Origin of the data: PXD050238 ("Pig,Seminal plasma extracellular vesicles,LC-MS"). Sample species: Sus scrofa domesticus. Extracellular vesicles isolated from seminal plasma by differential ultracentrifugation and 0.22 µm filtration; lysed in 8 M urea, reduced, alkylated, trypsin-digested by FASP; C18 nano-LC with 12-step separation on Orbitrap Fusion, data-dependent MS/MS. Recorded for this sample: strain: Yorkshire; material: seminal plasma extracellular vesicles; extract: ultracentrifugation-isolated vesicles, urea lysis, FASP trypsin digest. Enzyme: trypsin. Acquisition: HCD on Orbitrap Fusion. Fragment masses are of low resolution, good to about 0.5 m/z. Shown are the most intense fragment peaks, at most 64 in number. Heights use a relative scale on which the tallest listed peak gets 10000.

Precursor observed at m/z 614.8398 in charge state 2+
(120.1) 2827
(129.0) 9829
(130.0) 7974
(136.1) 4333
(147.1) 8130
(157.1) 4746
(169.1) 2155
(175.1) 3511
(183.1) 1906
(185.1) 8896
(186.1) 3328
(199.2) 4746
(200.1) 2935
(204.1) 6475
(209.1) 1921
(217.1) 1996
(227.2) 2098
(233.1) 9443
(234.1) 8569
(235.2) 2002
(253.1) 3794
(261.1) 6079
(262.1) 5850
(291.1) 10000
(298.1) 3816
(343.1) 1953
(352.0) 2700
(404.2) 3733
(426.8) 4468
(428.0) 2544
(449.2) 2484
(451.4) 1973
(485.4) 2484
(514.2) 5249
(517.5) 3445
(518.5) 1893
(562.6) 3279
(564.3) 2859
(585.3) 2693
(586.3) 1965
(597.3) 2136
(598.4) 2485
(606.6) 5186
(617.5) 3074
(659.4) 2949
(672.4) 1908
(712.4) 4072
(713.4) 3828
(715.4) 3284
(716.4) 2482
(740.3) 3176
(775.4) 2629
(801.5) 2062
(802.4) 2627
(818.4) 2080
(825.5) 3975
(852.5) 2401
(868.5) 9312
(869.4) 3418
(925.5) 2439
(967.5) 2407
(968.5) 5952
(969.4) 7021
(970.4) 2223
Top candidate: NFDHVVLLSGK
Chance of being right: 99%
PTMs: none; Molecular formula: C56H89N15O16; Calculated monoisotopic mass: 1227.6612 Da; Mass error: +3.2 ppm; Neutral mass: 1227.665 Da; Residues whose order the peaks leave open: N1-F2
Ion assignments:
m/z 120.1: F immonium
m/z 129.0: y1-H2O
m/z 147.1: y1
m/z 204.1: y2
m/z 291.1: y3
m/z 404.2: y4
m/z 426.8: y8++
m/z 514.2: b4
m/z 517.5: y5
m/z 712.4: b6
m/z 715.4: y7
m/z 825.5: b7
m/z 852.5: y8
m/z 967.5: y9